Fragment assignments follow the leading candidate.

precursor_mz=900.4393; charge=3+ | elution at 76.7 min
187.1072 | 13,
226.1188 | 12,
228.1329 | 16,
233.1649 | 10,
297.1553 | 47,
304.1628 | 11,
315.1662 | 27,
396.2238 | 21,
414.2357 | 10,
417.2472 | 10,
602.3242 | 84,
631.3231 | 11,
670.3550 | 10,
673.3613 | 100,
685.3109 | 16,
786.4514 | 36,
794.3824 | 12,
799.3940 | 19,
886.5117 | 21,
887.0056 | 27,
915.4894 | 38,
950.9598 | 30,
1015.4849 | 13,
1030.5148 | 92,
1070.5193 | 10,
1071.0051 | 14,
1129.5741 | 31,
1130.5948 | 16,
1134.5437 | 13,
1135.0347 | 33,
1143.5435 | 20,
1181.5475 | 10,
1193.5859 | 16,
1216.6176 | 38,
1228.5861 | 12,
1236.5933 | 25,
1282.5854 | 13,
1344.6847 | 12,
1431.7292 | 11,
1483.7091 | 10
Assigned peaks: [(187.1072, "internal VS"), (228.1329, "b3+"), (297.1553, "b4-H2O+"), (304.1628, "y2+"), (315.1662, "b4+"), (396.2238, "b5-H2O+"), (414.2357, "b5+"), (417.2472, "y3+"), (602.3242, "y5+"), (670.3550, "b7+"), (673.3613, "y6+"), (786.4514, "y7+"), (799.3940, "b8+"), (915.4894, "y8+"), (950.9598, "y18++"), (1015.4849, "y19++"), (1030.5148, "y9+"), (1070.5193, "y20-H2O++"), (1071.0051, "y20-NH3++"), (1129.5741, "y10+"), (1134.5437, "y21-H2O++"), (1135.0347, "y21-NH3++"), (1143.5435, "y21++"), (1216.6176, "y11+"), (1236.5933, "y23++"), (1344.6847, "y13+"), (1431.7292, "y14+"), (1483.7091, "b15+")]
Peptide call: GAVSVQQEPDKESGASVDEIAGQLER - high, 99%
Mods: none
Elemental formula: C111H183N33O45
Mass error: -3.2 ppm
Intensity explained: 82%
Organism: Cricetulus griseus
Measured neutral mass: 2698.296 Da
Stretches of unproven order: G1-V3, P9-E12, G14-A15, G22-Q23, E25-R26

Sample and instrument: The sample is from Cricetulus griseus. Sample details: strain: CHO-K1 (monoclonal antibody producing); material: cells; medium: SFM-II; treatment: 37 °C (no shift). The proteins were cleaved with trypsin. The mass spectrometer used was Orbitrap Eclipse, with HCD as the fragmentation method.